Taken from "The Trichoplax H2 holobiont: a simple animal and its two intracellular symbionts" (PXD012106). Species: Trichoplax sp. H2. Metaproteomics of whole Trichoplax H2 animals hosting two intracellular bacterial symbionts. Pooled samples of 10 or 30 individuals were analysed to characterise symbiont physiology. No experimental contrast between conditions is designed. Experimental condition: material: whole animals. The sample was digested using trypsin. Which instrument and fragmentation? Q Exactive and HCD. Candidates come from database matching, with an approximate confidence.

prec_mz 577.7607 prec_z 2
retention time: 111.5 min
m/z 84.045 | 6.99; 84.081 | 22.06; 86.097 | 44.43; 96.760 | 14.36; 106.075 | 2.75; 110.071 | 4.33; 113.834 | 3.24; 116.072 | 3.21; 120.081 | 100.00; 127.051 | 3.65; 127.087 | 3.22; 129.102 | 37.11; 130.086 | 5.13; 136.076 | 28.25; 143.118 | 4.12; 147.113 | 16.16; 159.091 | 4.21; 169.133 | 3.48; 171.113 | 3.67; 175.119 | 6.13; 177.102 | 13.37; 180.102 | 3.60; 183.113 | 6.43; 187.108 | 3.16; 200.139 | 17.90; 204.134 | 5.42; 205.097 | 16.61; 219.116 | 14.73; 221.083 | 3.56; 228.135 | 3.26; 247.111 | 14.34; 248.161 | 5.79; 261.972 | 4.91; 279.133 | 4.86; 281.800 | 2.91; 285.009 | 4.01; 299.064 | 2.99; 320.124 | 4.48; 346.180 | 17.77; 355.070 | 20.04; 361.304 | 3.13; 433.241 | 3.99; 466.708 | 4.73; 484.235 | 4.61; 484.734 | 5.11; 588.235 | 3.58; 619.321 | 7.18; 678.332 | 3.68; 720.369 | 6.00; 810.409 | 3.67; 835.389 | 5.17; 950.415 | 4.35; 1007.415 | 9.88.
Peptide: FGDDTWGQTK (confidence 99%)
Elemental formula: C51H71N13O18
Theoretical neutral mass: 1153.5040 Da
Intensity explained: 48%
Protein match: Calreticulin (TRIADDRAFT_63359, B3S3X6)
Residues the ladder does not order: F1-G2, G7-Q8
Ions assigned: 120.081 (F immonium); 129.102 (y1-18); 84.081 (K-17 immonium); 205.097 (b2); 147.113 (y1); 177.102 (a2); 619.321 (y5); 84.045 (Q-17 immonium); 720.369 (y6); 248.161 (y2); 835.389 (y7); 130.086 (y1-17); 466.708 (y8-18(2+)); 320.124 (b3); 950.415 (y8); 159.091 (W immonium); 433.241 (y4)